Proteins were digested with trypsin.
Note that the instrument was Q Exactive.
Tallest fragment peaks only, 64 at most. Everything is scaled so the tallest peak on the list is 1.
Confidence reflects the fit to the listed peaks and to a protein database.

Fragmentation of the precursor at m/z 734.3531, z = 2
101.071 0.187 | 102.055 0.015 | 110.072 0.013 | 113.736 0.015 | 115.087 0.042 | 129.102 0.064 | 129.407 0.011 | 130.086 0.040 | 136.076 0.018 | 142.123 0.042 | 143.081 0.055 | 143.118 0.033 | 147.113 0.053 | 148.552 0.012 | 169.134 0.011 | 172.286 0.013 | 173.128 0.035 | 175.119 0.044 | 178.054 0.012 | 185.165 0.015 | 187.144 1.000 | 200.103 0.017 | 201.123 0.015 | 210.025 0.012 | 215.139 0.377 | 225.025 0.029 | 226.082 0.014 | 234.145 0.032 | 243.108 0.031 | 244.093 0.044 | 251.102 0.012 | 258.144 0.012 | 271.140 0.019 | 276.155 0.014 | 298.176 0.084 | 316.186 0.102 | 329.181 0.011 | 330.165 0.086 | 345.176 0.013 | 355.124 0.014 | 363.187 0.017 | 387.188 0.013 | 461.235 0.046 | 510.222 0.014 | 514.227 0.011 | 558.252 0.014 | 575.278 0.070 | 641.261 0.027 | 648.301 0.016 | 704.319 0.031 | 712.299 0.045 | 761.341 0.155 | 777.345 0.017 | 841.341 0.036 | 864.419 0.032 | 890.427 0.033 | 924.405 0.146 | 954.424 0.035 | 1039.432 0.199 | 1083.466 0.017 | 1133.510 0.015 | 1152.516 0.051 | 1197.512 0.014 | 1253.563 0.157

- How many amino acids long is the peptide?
  It has 13 residues.

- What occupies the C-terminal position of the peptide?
  K, that is, lysine.

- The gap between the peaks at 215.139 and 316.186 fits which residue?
  The difference is 101.047, which corresponds to threonine (T), residue mass 101.048.

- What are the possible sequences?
  TITLDYGENGQEK
Match probability: 99%

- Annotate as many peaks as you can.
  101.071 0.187 Imm-Q | 102.055 0.015 Imm-E | 110.072 0.013 unknown | 113.736 0.015 unknown | 115.087 0.042 unknown | 129.102 0.064 y1-H2O | 129.407 0.011 unknown | 130.086 0.040 y1-NH3 | 136.076 0.018 Imm-Y | 142.123 0.042 unknown | 143.081 0.055 unknown | 143.118 0.033 unknown | 147.113 0.053 y1 | 148.552 0.012 unknown | 169.134 0.011 unknown | 172.286 0.013 unknown | 173.128 0.035 unknown | 175.119 0.044 unknown | 178.054 0.012 unknown | 185.165 0.015 unknown | 187.144 1.000 a2 | 200.103 0.017 unknown | 201.123 0.015 unknown | 210.025 0.012 unknown | 215.139 0.377 b2 | 225.025 0.029 unknown | 226.082 0.014 internal-EN-H2O | 234.145 0.032 unknown | 243.108 0.031 unknown | 244.093 0.044 internal-EN | 251.102 0.012 unknown | 258.144 0.012 y2-H2O | 271.140 0.019 unknown | 276.155 0.014 y2 | 298.176 0.084 b3-H2O | 316.186 0.102 b3 | 329.181 0.011 unknown | 330.165 0.086 internal-TLD | 345.176 0.013 unknown | 355.124 0.014 unknown | 363.187 0.017 unknown | 387.188 0.013 y3-NH3 | 461.235 0.046 y4 | 510.222 0.014 unknown | 514.227 0.011 unknown | 558.252 0.014 y5-NH3 | 575.278 0.070 y5 | 641.261 0.027 unknown | 648.301 0.016 unknown | 704.319 0.031 y6 | 712.299 0.045 unknown | 761.341 0.155 y7 | 777.345 0.017 unknown | 841.341 0.036 unknown | 864.419 0.032 unknown | 890.427 0.033 unknown | 924.405 0.146 y8 | 954.424 0.035 unknown | 1039.432 0.199 y9 | 1083.466 0.017 unknown | 1133.510 0.015 unknown | 1152.516 0.051 y10 | 1197.512 0.014 unknown | 1253.563 0.157 y11

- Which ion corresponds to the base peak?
  Ion: a2. m/z: 187.144. Corresponds to the first 2 residues (TI), charge 1+, minus CO.

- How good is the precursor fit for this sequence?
  m/z calculated: 734.3517. Resulting error: +1.9 ppm.

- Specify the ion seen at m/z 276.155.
  m/z 276.155 = y2; the last 2 residues (EK), charge 1+.